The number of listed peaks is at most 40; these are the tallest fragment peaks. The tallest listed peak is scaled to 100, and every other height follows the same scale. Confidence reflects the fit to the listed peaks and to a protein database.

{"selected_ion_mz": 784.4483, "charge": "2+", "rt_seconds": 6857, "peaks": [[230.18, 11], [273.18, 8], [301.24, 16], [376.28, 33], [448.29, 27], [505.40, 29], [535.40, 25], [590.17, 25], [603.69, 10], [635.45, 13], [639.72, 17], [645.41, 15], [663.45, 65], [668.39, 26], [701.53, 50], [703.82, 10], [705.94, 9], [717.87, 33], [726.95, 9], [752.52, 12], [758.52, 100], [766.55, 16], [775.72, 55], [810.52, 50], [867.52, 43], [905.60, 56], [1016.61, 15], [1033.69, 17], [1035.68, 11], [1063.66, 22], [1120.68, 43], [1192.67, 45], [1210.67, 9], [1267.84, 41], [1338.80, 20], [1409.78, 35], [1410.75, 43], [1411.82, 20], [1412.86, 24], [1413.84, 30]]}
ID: (tmt)-AFSQFGPVEK(tmt)
Reliability: 0.99
Other candidates: none
Formula: C68[13C]8H116N14[15N]2O19
Theoretical neutral mass: 1566.8812 Da
Matched intensity: 68%
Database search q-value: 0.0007
Taxon: Homo sapiens
Measured neutral mass: 1566.882 Da
Fragment assignments: {"758.52": "y5", "663.45": "b4", "905.60": "y6", "775.72": "parent-H2O++", "810.52": "b5", "701.53": "y4", "1192.67": "b9", "1120.68": "y8", "867.52": "b6", "1267.84": "y9", "376.28": "y1", "505.40": "y2", "448.29": "b2", "535.40": "b3", "1063.66": "b8", "1033.69": "y7", "301.24": "b1", "645.41": "b4-H2O", "1016.61": "y7-NH3", "635.45": "a4", "1035.68": "a8", "273.18": "a1"}

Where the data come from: Source organism: Homo sapiens. Conditions of this sample: run type: fraction series; strain: Jurkat; material: cells; health: T-cell acute lymphoblastic leukemia cell line; time: 4 hours; tmt channels: vehicle (DMSO) x3, ALV1 1 µM, ALV2 1 µM; fraction: 14. Cleaved with trypsin. Fragmentation: CID; instrument: Orbitrap Fusion Lumos. Fragment masses are of low resolution, good to about 0.5 m/z.